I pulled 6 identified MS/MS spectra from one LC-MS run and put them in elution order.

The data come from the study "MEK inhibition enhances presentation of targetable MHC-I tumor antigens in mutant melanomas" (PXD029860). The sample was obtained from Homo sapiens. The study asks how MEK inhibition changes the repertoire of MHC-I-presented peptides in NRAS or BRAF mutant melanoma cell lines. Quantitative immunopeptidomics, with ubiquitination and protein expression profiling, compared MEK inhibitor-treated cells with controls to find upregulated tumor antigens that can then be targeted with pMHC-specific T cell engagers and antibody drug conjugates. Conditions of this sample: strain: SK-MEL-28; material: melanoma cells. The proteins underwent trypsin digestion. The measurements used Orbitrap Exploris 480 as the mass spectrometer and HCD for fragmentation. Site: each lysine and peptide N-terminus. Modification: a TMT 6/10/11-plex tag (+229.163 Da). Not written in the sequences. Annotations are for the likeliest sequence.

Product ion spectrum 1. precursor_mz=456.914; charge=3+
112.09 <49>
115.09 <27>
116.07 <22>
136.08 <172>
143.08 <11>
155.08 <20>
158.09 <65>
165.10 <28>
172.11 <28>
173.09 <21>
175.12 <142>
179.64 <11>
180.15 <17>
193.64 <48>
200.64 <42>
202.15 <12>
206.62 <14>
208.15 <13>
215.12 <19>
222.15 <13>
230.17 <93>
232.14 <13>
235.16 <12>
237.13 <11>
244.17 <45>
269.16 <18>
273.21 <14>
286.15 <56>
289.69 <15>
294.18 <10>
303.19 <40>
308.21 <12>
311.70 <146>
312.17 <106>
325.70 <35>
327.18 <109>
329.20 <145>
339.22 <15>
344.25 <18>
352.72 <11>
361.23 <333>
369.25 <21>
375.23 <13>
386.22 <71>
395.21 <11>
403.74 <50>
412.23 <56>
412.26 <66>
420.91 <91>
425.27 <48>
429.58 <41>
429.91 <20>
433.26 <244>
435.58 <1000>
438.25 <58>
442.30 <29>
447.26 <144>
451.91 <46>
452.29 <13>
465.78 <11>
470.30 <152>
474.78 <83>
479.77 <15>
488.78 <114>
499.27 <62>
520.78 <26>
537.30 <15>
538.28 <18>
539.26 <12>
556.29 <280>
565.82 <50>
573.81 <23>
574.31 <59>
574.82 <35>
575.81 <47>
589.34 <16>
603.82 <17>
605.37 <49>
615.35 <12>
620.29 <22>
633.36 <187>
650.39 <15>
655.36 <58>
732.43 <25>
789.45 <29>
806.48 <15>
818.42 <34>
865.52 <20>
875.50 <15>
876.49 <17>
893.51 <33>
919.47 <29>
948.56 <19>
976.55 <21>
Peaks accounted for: 435.58 is p-CH4SO³⁺; 556.29 is y6-CH4SO; 633.36 is b3-NH3; 136.08 is imm(Y); 470.30 is b2-NH3; 329.20 is y3; 447.26 is b6²⁺; 175.12 is y1; 312.17 is y3-NH3; 158.09 is y1-NH3; 499.27 is y5-CH4SO; 438.25 is b6-H2O²⁺; 655.36 is y7-CH4SO; 412.23 is y4-CH4SO; 403.74 is b5²⁺; 112.09 is imm(R-NH3); 193.64 is b1²⁺; 244.17 is b2²⁺; 325.70 is b3²⁺; 818.42 is y8-CH4SO; 893.51 is b6; 919.47 is y9-CH4SO; 789.45 is b5-NH3; 165.10 is y3²⁺; 520.78 is b7²⁺; 732.43 is b4-NH3; 620.29 is y6; 976.55 is b7-CH4SO; 865.52 is a6; 215.12 is y2-NH3; 876.49 is b6-NH3; 875.50 is b6-H2O; 650.39 is b3; 806.48 is b5; 375.23 is b4²⁺; 232.14 is y2; 235.16 is b2-H2O²⁺
Best candidate: RTYVGSM(ox)PGR (prob. 99%)
Modified residues: oxidation on M7; Chemical formula: C55[13C]4H98N17[15N]O17S; Share of listed intensity explained: 57%

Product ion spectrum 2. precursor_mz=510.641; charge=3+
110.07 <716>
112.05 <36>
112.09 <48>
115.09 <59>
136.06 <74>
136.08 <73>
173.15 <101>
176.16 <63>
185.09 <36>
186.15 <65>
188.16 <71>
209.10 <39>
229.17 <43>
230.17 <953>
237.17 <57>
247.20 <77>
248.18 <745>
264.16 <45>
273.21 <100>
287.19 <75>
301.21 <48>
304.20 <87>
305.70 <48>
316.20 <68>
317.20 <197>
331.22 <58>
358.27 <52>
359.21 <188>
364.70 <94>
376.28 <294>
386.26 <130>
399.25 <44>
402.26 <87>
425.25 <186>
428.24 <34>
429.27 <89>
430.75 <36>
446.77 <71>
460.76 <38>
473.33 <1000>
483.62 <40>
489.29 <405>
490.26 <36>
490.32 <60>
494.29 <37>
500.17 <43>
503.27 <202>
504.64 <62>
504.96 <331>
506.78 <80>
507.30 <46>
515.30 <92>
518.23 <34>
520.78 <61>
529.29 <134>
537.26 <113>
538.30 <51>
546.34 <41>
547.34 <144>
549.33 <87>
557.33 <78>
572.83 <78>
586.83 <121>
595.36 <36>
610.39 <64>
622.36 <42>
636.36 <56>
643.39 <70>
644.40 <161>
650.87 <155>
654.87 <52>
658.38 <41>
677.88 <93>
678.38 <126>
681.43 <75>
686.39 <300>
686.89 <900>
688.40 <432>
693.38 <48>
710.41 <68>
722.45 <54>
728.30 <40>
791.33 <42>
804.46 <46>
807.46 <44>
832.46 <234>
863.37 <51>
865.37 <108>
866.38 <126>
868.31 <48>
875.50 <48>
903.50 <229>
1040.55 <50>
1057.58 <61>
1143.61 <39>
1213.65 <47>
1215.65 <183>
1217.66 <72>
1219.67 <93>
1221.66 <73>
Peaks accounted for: 473.33 is y2; 230.17 is whole tag; 110.07 is imm(H); 504.96 is p-NH3³⁺; 376.28 is y1; 832.46 is b6-NH3; 903.50 is b7-NH3; 425.25 is b6²⁺; 529.29 is b8²⁺; 386.26 is b2; 549.33 is b3; 572.83 is y8²⁺; 287.19 is b1; 681.43 is y4; 136.08 is imm(Y); 610.39 is y3; 504.64 is p-H2O³⁺; 520.78 is b8-NH3²⁺; 1057.58 is b8; 237.17 is y2²⁺; 636.36 is b4; 358.27 is a2; 1040.55 is b8-NH3; 693.38 is b5; 305.70 is y3²⁺; 112.09 is imm(R-NH3); 622.36 is y9²⁺; 460.76 is b7²⁺
Best candidate: GVYSGRAHPK (prob. 99%)
Modified residues: only the fixed ones; Chemical formula: C63[13C]8H114N18[15N]2O17; Share of listed intensity explained: 40%

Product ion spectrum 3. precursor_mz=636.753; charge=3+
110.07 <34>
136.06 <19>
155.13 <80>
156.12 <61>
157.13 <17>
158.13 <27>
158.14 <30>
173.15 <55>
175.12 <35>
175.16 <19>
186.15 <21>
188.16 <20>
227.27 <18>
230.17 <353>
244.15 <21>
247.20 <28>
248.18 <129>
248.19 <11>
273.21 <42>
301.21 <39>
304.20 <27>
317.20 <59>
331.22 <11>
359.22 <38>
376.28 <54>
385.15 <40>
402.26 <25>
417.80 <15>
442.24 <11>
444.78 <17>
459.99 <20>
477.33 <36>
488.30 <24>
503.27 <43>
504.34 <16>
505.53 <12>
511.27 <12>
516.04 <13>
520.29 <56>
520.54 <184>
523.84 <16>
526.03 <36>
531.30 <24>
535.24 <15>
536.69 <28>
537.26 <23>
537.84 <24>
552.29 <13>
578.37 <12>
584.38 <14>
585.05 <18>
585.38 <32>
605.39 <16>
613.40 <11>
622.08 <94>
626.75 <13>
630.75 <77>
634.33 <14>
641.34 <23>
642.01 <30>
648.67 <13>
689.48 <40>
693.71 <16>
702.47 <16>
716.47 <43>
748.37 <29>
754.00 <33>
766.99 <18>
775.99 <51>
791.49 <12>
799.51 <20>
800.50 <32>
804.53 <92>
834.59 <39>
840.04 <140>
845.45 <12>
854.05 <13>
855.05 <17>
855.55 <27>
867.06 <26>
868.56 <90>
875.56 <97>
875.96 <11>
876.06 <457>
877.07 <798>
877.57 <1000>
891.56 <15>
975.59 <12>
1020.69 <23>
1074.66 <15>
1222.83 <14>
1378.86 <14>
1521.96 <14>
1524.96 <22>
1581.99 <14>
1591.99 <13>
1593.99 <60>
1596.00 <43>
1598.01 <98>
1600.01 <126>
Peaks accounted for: 230.17 is whole tag; 804.53 is y8²⁺; 630.75 is p-H2O³⁺; 376.28 is y1; 716.47 is b7²⁺; 273.21 is a1; 689.48 is y6²⁺; 834.59 is y3; 301.21 is b1; 477.33 is y2; 754.00 is y7²⁺; 536.69 is y8³⁺; 402.26 is b2; 537.84 is b6²⁺; 531.30 is b3; 488.30 is b5²⁺; 1020.69 is y5; 459.99 is y6³⁺; 766.99 is b8²⁺; 444.78 is b4²⁺; 417.80 is y3²⁺; 1074.66 is b6; 975.59 is b5
Best candidate: ATEKSVKTK (prob. 90%)
Modified residues: only the fixed ones; Chemical formula: C74[13C]16H158N16[15N]4O23; Share of listed intensity explained: 18%

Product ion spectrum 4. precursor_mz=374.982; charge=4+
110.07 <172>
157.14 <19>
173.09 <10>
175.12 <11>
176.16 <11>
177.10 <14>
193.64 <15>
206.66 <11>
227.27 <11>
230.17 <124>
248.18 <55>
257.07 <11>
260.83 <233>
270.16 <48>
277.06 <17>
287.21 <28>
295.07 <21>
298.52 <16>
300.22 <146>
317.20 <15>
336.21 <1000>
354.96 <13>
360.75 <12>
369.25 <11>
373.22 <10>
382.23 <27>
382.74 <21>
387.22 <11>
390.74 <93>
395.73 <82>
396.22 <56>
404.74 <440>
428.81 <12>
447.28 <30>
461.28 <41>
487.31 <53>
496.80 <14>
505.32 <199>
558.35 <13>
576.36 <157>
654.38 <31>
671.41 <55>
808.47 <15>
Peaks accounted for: 336.21 is b4²⁺; 404.74 is b5²⁺; 505.32 is y2; 110.07 is imm(H); 576.36 is y3; 230.17 is whole tag; 395.73 is b5-H2O²⁺; 396.22 is b5-NH3²⁺; 671.41 is b4; 487.31 is y2-H2O; 270.16 is b5³⁺; 461.28 is b6²⁺; 654.38 is b4-NH3; 193.64 is b1²⁺; 808.47 is b5; 496.80 is b7²⁺; 558.35 is y3-H2O
Best candidate: RLGDHLAEK (prob. 95%)
Modified residues: only the fixed ones; Chemical formula: C60[13C]8H115N17[15N]2O18; Share of listed intensity explained: 74%

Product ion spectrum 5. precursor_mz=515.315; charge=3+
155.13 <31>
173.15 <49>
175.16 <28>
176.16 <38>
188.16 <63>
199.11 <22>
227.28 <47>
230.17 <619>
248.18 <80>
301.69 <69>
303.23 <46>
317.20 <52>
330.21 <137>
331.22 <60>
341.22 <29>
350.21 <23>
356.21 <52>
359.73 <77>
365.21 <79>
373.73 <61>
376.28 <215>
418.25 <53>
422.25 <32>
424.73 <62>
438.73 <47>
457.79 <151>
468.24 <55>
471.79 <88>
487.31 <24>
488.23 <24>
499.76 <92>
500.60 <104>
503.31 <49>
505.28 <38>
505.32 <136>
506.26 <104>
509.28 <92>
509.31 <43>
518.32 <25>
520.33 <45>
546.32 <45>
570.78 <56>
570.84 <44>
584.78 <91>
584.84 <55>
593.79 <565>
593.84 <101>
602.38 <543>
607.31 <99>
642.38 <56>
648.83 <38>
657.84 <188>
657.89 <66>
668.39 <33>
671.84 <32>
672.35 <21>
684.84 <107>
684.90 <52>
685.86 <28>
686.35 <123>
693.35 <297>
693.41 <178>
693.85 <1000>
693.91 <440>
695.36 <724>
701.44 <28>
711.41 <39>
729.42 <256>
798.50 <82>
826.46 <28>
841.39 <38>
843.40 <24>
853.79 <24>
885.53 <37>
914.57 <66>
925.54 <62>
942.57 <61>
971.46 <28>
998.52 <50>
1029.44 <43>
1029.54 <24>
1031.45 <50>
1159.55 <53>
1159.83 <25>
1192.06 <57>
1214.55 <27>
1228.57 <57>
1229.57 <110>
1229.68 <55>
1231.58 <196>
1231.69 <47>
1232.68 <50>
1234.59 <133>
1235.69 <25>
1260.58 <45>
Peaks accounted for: 230.17 is whole tag; 602.38 is y3; 729.42 is b5-NH3; 376.28 is y1; 330.21 is b4²⁺; 505.32 is y2; 471.79 is b7²⁺; 798.50 is y5; 365.21 is b5-NH3²⁺; 301.69 is y3²⁺; 914.57 is a7; 925.54 is b7-NH3; 373.73 is b5²⁺; 942.57 is b7; 642.38 is b4-NH3; 584.84 is b9²⁺; 317.20 is b1; 503.31 is b3; 509.31 is p-H2O³⁺; 885.53 is y6; 422.25 is b6²⁺; 826.46 is b6-NH3; 701.44 is y4; 487.31 is y2-H2O
Best candidate: SVSRSPVPEK (prob. 99%)
Modified residues: only the fixed ones; Chemical formula: C62[13C]8H120N16[15N]2O20; Share of listed intensity explained: 29%

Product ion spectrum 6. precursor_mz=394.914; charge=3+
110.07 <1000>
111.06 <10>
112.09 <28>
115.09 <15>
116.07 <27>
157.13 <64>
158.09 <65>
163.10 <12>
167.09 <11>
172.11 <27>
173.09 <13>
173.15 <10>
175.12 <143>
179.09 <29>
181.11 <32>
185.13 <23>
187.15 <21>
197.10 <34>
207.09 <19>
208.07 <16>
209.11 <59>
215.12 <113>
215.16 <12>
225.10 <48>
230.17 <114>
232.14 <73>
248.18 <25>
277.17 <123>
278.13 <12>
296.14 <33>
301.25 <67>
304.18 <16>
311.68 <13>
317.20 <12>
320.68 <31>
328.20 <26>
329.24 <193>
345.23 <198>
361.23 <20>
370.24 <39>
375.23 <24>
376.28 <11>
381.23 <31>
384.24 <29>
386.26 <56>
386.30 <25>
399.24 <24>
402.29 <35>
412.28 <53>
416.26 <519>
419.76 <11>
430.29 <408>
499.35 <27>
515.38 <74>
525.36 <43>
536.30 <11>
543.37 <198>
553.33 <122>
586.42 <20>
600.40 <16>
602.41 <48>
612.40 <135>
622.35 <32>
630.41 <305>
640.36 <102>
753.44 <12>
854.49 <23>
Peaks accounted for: 110.07 is imm(H); 416.26 is y4; 430.29 is b2; 630.41 is b4; 345.23 is y3; 543.37 is b3; 329.24 is b1; 175.12 is y1; 612.40 is b4-H2O; 277.17 is y5²⁺; 553.33 is y5; 230.17 is whole tag; 215.12 is y2-NH3; 640.36 is y6; 515.38 is a3; 232.14 is y2; 301.25 is a1; 158.09 is y1-NH3; 157.13 is int(AI-CO); 209.11 is int(HA); 412.28 is b2-H2O; 225.10 is int(SH); 602.41 is a4; 525.36 is b3-H2O; 402.29 is a2; 197.10 is int(SH-CO); 296.14 is int(SHA); 181.11 is int(HA-CO); 622.35 is y6-H2O; 320.68 is y6²⁺; 384.24 is b5²⁺; 112.09 is imm(R-NH3); 328.20 is y3-NH3; 399.24 is y4-NH3; 375.23 is b5-H2O²⁺; 854.49 is y8; 185.13 is int(AI); 207.09 is int(SH-H2O); 311.68 is y6-H2O²⁺; 753.44 is y7; 278.13 is int(SHA-H2O); 419.76 is b6²⁺; 536.30 is y5-NH3
Best candidate: VTISHAIGR (prob. 99%)
Modified residues: only the fixed ones; Chemical formula: C49[13C]4H92N15[15N]O14; Share of listed intensity explained: 90%